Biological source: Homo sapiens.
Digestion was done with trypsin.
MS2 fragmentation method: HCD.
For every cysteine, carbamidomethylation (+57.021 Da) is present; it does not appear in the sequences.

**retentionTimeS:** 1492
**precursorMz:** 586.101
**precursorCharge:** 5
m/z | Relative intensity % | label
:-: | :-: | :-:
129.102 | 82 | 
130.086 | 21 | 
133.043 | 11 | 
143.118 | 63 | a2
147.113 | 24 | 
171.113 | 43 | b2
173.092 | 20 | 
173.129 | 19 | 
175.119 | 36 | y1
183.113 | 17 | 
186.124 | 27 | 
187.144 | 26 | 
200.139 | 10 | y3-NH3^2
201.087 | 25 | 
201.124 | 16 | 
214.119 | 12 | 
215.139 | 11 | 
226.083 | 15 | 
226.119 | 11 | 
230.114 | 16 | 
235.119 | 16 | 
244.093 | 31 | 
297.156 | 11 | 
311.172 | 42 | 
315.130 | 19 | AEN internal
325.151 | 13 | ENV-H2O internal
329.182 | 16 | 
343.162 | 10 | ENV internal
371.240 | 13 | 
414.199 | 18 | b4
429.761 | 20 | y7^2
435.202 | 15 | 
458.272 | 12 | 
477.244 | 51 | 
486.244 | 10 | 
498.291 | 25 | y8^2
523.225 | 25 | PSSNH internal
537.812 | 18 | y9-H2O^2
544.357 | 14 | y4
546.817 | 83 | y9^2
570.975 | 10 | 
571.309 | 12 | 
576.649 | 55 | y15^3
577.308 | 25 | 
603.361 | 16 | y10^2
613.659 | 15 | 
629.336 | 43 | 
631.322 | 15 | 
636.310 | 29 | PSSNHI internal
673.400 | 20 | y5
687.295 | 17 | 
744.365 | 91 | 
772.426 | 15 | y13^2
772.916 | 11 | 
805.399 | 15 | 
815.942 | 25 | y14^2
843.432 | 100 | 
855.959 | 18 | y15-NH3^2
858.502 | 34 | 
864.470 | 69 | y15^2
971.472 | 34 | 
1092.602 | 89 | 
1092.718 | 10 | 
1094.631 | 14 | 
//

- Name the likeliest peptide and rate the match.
  #1 VAENVADKNEEPSSNHIPHGKEQIKR (confident)

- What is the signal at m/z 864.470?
  The peak at m/z 864.470 is y15^2: the last 15 residues (PSSNHIPHGKEQIKR), charge 2+.